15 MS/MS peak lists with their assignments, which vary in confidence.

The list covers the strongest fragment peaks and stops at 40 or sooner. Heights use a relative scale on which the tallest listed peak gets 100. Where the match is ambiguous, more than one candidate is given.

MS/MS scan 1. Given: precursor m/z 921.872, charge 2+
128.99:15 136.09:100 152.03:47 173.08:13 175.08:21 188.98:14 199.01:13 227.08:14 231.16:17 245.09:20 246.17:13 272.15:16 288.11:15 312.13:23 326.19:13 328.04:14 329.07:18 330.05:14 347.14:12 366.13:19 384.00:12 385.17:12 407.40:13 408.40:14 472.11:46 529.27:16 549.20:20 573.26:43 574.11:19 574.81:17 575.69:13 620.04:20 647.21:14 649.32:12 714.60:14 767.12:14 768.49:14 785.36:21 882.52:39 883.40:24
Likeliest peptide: FS[+79.9663]TYSQS[+79.9663]PPDTPSLR, low, 40%; else FST[+79.9663]YSQS[+79.9663]PPDTPSLR, very low, 20%; else FSTYS[+79.9663]QS[+79.9663]PPDTPSLR, very low, 20%; else FS[+79.9663]TYS[+79.9663]QSPPDTPSLR, very low, 5%
The doubt is over which residue is modified.
Protein match: Rho family-interacting cell polarization regulator 1 (Ripor1, Q68FE6); Species: Mus musculus
Explained peaks, taking the likeliest candidate: 136.09 [immonium Y], 175.08 [y1], 288.11 [y2], 472.11 [y4], 573.26 [y5], 574.11 [y5 M+1], 785.36 [y7], 882.52 [y8], 883.40 [y8 M+1]

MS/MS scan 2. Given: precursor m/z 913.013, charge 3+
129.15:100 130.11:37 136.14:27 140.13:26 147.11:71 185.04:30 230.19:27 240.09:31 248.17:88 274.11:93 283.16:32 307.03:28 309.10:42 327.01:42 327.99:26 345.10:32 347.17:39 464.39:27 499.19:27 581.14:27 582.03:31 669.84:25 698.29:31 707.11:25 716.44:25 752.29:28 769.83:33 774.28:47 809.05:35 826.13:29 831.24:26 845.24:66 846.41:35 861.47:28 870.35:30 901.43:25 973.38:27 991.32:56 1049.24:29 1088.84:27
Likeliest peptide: not identified

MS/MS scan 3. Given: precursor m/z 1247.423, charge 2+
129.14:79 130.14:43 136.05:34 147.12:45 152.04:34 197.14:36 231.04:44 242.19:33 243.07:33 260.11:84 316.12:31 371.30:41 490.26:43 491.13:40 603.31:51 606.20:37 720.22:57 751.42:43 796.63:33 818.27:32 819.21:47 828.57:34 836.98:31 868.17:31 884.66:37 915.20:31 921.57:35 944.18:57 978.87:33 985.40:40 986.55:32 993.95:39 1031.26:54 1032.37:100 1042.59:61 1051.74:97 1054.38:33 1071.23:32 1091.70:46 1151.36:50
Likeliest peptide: not identified

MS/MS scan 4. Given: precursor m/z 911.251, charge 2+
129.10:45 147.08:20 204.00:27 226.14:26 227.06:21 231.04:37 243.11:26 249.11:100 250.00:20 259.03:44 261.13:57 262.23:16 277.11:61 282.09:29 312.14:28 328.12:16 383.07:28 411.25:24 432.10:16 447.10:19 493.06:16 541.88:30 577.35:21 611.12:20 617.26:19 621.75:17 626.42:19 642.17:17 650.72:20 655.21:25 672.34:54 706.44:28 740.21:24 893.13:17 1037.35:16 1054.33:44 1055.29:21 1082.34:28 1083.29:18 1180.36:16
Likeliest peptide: unknown

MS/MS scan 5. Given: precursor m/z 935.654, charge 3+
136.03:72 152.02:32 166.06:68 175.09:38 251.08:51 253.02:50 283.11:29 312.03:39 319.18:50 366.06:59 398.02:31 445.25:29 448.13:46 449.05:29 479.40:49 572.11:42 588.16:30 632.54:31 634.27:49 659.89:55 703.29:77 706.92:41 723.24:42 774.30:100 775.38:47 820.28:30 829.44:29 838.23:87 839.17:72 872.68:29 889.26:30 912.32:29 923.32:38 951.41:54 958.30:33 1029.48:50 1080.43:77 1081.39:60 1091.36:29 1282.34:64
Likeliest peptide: IHDLEDDLEMS[+79.9663]S[+79.9663]DASDAS[+79.9663]GEEGSR, low, 40%; else IHDLEDDLEMS[+79.9663]SDAS[+79.9663]DAS[+79.9663]GEEGSR, very low, 30%; else IHDLEDDLEMSS[+79.9663]DAS[+79.9663]DAS[+79.9663]GEEGSR, very low, 30%
The doubt is over which residue is modified.
Protein match: General transcription factor IIF subunit 1 (Gtf2f1, Q3THK3); Species: Mus musculus
Explained peaks, taking the likeliest candidate: 175.09 [y1], 251.08 [b2], 319.18 [y3], 366.06 [b3], 445.25 [y9-H3PO4++], 448.13 [y4], 634.27 [y6], 703.29 [y7-H3PO4], 723.24 [b6], 774.30 [y8-H3PO4], 775.38 [y8-H3PO4 M+1], 820.28 [b7-H2O], 838.23 [b7], 889.26 [y9-H3PO4], 951.41 [b8], 958.30 [b16-H2O++], 1080.43 [b9], 1081.39 [b9 M+1]

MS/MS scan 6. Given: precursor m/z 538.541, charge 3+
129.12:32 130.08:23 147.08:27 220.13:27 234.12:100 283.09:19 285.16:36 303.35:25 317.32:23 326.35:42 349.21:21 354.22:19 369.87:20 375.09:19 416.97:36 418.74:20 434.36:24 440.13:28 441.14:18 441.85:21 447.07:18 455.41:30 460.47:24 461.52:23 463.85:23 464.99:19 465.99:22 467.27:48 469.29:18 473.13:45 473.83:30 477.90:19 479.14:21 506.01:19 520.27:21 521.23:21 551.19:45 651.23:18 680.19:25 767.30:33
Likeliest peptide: RKS[+79.9663]LS[+79.9663]DSESDDSK, moderate, 80%; else RKS[+79.9663]LSDS[+79.9663]ESDDSK, very low, 15%
The doubt is over which residue is modified.
Protein match: Chromobox protein homolog 3 (Cbx3, P23198); Species: Mus musculus
Explained peaks, taking the likeliest candidate: 129.12 [a1], 147.08 [y1], 234.12 [y2], 283.09 [b4++ or b6+++], 285.16 [b2], 349.21 [y3], 354.22 [b3-H3PO4], 375.09 [b6-H3PO4++ or y7-H2O++], 418.74 [b7-H3PO4++], 441.85 [y8++], 467.27 [b4-H3PO4], 506.01 [precursor-H3PO4+++], 551.19 [y5], 680.19 [y6 or y12-H3PO4++], 767.30 [y7]

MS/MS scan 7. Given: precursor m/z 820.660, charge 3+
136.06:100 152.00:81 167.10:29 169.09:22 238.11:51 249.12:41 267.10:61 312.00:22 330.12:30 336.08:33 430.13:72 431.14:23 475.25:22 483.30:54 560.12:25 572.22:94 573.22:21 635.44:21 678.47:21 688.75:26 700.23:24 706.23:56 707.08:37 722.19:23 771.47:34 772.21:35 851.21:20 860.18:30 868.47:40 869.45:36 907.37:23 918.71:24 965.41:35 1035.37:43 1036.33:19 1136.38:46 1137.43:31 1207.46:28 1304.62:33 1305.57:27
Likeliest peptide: no confident match

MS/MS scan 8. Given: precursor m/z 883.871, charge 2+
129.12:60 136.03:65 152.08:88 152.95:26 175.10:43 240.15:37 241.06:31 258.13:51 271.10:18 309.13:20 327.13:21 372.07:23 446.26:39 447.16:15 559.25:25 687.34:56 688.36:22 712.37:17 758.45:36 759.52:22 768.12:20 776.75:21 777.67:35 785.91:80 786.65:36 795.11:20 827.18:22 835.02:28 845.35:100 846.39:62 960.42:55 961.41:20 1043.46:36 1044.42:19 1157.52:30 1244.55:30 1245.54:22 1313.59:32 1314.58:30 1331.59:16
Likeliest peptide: KES[+79.9663]SNT[+79.9663]DSAGALGTLR, low, 60%; else KES[+79.9663]S[+79.9663]NTDSAGALGTLR, very low, 25%; else KESS[+79.9663]NT[+79.9663]DSAGALGTLR, very low, 10%
The doubt is over which residue is modified.
Protein match: Nitric oxide synthase 3 (Nos3, P70313); Species: Mus musculus
Explained peaks, taking the likeliest candidate: 175.10 [y1], 240.15 [b2-H2O], 258.13 [b2], 271.10 [y2-NH3], 327.13 [b3-H3PO4], 446.26 [y4], 447.16 [y4 M+1], 559.25 [y5], 687.34 [y7], 688.36 [y7 M+1], 758.45 [y8], 759.52 [y8 M+1], 835.02 [precursor-H3PO4++], 845.35 [y9], 846.39 [y9 M+1], 960.42 [y10], 961.41 [y10 M+1], 1043.46 [y11-H3PO4], 1044.42 [y11-H3PO4 M+1], 1157.52 [y12-H3PO4], 1244.55 [y13-H3PO4], 1245.54 [y13-H3PO4 M+1]

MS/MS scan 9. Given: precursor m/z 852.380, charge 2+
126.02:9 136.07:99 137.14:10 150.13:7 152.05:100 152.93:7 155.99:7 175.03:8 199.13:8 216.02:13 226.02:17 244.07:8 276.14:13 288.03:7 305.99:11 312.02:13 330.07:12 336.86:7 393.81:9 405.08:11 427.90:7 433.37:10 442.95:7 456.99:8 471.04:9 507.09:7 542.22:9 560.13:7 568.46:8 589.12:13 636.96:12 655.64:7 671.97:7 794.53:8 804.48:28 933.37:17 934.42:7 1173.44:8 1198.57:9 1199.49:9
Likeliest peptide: SQSSTS[+79.9663]LESQALETR, very low, 35%; else SQSS[+79.9663]TSLESQALETR, very low, 25%; else SQSST[+79.9663]SLESQALETR, very low, 20%; else SQS[+79.9663]STSLESQALETR, very low, 20%
The doubt is over which residue is modified.
Protein match: SH3 domain-binding protein 5 (Sh3bp5, Q9Z131); Species: Mus musculus
Explained peaks, taking the likeliest candidate: 175.03 [y1], 199.13 [b2-NH3], 216.02 [b2], 276.14 [y2], 393.81 [y7-H2O++], 405.08 [y3], 560.13 [b6-H3PO4], 589.12 [y5], 804.48 [y7], 933.37 [y8], 934.42 [y8 M+1]

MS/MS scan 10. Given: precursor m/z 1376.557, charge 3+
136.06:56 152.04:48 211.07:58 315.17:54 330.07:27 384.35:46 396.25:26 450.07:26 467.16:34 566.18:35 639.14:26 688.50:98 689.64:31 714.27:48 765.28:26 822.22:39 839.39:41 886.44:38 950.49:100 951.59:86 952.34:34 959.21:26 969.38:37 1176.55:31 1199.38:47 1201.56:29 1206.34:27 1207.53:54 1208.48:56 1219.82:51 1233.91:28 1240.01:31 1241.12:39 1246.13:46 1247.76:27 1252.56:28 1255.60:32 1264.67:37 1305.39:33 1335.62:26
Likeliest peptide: unknown

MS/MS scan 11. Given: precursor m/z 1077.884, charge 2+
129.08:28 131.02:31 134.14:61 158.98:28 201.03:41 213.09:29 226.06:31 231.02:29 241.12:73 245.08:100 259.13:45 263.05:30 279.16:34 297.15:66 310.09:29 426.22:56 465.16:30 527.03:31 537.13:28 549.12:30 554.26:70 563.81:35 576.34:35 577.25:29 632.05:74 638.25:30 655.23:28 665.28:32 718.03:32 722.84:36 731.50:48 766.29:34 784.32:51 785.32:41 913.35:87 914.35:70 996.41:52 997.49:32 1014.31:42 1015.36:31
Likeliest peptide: KPAQETEETS[+79.9663]SQES[+79.9663]AEED, low, 45%; else KPAQETEETSS[+79.9663]QES[+79.9663]AEED, low, 40%; else KPAQETEETS[+79.9663]S[+79.9663]QESAEED, very low, 5%
The doubt is over which residue is modified.
Protein match: High mobility group protein HMGI-C (Hmga2, P52927); Species: Mus musculus
Explained peaks, taking the likeliest candidate: 134.14 [y1], 226.06 [b2], 263.05 [y2], 279.16 [b3-H2O], 297.15 [b3], 537.13 [b5-NH3], 554.26 [b5], 638.25 [b6-NH3], 655.23 [b6], 766.29 [b7-H2O], 784.32 [b7], 913.35 [b8], 996.41 [b9-H2O], 997.49 [b9-H2O M+1], 1014.31 [b9], 1015.36 [b9 M+1]

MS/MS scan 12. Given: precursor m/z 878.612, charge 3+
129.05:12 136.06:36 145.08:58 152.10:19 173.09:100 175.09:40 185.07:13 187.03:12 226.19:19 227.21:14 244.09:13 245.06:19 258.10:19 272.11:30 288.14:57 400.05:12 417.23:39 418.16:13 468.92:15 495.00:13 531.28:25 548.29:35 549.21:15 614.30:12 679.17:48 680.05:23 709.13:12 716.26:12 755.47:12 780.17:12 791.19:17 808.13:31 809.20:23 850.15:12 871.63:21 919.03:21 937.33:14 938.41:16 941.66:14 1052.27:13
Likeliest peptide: TAAGEYDS[+79.9663]DS[+79.9663]ES[+79.9663]EDEEMMEIR, moderate, 65%; else TAAGEY[+79.9663]DS[+79.9663]DSES[+79.9663]EDEEMMEIR, very low, 10%; else TAAGEY[+79.9663]DS[+79.9663]DS[+79.9663]ESEDEEMMEIR, very low, 10%; else TAAGEY[+79.9663]DSDS[+79.9663]ES[+79.9663]EDEEMMEIR, very low, 5%
The doubt is over which residue is modified.
Protein match: GTP-binding protein 4 (Gtpbp4, Q99ME9); Species: Mus musculus
Explained peaks, taking the likeliest candidate: 136.06 [immonium Y], 145.08 [a2], 173.09 [b2], 175.09 [y1], 244.09 [b3], 288.14 [y2], 417.23 [y3], 418.16 [y3 M+1], 531.28 [y4-NH3], 548.29 [y4], 549.21 [y4 M+1], 679.17 [y5], 680.05 [y5 M+1], 808.13 [y6], 937.33 [y7], 1052.27 [y8]

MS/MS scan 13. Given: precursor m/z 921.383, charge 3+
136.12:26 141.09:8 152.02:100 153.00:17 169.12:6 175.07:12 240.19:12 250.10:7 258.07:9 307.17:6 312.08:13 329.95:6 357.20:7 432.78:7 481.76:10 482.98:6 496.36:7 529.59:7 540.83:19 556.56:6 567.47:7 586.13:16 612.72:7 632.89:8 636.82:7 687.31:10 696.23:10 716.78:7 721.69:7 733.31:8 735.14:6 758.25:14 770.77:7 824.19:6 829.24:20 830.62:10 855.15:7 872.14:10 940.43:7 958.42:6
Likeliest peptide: unassigned

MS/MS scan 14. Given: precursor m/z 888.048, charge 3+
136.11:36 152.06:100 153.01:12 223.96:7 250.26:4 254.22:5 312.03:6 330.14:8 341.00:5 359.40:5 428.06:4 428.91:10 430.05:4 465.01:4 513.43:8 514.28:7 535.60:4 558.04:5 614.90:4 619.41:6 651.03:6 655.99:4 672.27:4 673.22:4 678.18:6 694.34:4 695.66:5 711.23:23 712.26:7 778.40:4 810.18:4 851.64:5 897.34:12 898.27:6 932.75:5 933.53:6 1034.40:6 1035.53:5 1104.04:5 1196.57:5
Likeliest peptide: unidentified

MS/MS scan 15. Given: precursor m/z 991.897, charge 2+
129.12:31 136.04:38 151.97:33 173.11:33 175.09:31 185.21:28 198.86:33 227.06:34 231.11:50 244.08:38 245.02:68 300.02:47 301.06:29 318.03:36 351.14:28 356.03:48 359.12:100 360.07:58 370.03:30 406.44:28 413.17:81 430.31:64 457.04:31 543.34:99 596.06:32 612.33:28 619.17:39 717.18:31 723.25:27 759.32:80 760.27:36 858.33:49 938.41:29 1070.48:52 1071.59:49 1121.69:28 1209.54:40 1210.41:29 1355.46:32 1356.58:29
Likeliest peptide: unidentified

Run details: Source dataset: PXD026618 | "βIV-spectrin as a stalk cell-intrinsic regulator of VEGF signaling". The sample material stems from Mus musculus. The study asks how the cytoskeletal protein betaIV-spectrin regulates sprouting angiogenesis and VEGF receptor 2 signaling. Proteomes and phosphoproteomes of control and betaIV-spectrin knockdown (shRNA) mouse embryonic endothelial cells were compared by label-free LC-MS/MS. Cell lysates in-gel digested with trypsin or in-solution digested with sequential TiO2/Fe-NTA phosphopeptide enrichment (n=3 per group); nanoLC-ESI-MS/MS positive mode on Orbitrap Fusion Lumos; Mascot/Scaffold search, Progenesis label-free quantification. The instrument in this experiment was Orbitrap Fusion Lumos. The fragment scans are low resolution (about ±0.5 m/z).